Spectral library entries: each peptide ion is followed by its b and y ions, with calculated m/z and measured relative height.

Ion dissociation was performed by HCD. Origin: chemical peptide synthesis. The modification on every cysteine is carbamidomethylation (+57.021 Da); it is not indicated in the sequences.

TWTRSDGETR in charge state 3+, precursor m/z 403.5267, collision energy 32
175.119 (19) = y1
276.167 (13) = y2
288.134 (4) = b2
289.132 (3) = y5^2+
410.699 (5) = y7^2+
461.223 (100) = y8^2+
462.231 (22) = y4
554.263 (43) = y9^2+
577.258 (2) = y5
664.290 (11) = y6
747.342 (2) = b6
804.363 (2) = b7

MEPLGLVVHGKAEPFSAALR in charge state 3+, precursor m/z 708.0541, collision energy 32
175.119 (8) = y1
261.090 (43) = b2
358.143 (4) = b3
359.240 (3) = y3
381.219 (11) = y7^2+
430.277 (4) = y4
517.309 (13) = y5
528.249 (2) = b5
545.306 (3) = y10^2+
573.817 (8) = y11^2+
642.346 (37) = y12^2+
664.378 (5) = y6
691.881 (21) = y13^2+
740.401 (4) = b7
741.415 (26) = y14^2+
761.430 (52) = y7
797.957 (9) = y15^2+
826.468 (86) = y16^2+
883.010 (36) = y17^2+
890.473 (12) = y8
931.536 (100) = y18^2+
961.510 (25) = y9
996.057 (5) = y19^2+
1089.605 (8) = y10
1146.627 (33) = y11
1283.686 (19) = y12
1382.754 (7) = y13

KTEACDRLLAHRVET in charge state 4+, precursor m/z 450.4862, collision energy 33
120.066 (32) = y1
230.150 (3) = b2
249.108 (1) = y2
321.172 (27) = y5^2+
348.177 (2) = y3
356.690 (9) = y6^2+
359.193 (3) = b3
365.552 (3) = y9^3+
413.233 (2) = y7^2+
430.230 (3) = b4
431.198 (8) = b7^2+
432.556 (1) = b11^3+
457.238 (2) = y11^3+
469.775 (1) = y8^2+
480.917 (11) = y12^3+
484.589 (10) = b12^3+
487.740 (9) = b8^2+
504.278 (21) = y4
517.612 (1) = b13^3+
523.932 (10) = y13^3+
544.282 (6) = b9^2+
547.825 (11) = y9^2+
557.614 (17) = y14^3+
560.626 (5) = b14^3+
579.800 (4) = b10^2+
605.339 (9) = y10^2+
641.337 (20) = y5
685.354 (28) = y11^2+
712.374 (28) = y6
720.872 (100) = y12^2+
726.380 (6) = b12^2+
785.394 (25) = y13^2+
825.458 (3) = y7
938.542 (1) = y8

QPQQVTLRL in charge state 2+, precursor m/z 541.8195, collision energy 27
132.102 (3) = y1
226.119 (3) = b2
288.203 (23) = y2
354.177 (19) = b3
401.287 (21) = y3
429.264 (5) = y7^2+
476.272 (33) = b8^2+
477.790 (13) = y8^2+
502.335 (100) = y4
601.403 (52) = y5
729.462 (34) = y6
857.520 (37) = y7
954.573 (2) = y8

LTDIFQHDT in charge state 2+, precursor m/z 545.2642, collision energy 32
120.066 (2) = y1
215.139 (47) = b2
235.092 (3) = y2
324.143 (1) = y5^2+
330.166 (47) = b3
372.151 (100) = y3
380.685 (2) = y6^2+
443.250 (3) = b4
488.722 (1) = y8^2+
500.210 (15) = y4
647.278 (36) = y5
760.362 (16) = y6
875.389 (41) = y7
976.437 (25) = y8

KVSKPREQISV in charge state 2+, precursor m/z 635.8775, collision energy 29
205.118 (21) = y2
228.171 (21) = b2
315.203 (14) = b3
443.298 (29) = b4
477.280 (21) = b8^2+
522.296 (36) = y9^2+
533.822 (64) = b9^2+
571.830 (36) = y10^2+
577.338 (57) = b10^2+
828.457 (86) = y7
956.552 (14) = y8
1043.584 (100) = y9
1142.653 (29) = y10

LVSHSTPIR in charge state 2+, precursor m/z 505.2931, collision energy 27
175.119 (6) = y1
213.160 (14) = b2
300.192 (3) = b3
355.701 (25) = y6^2+
385.256 (6) = y3
399.217 (100) = y7^2+
437.251 (4) = b4
448.751 (20) = y8^2+
486.303 (9) = y4
524.283 (4) = b5
573.336 (35) = y5
625.330 (3) = b6
710.394 (10) = y6
797.426 (43) = y7
835.467 (2) = b8
896.495 (2) = y8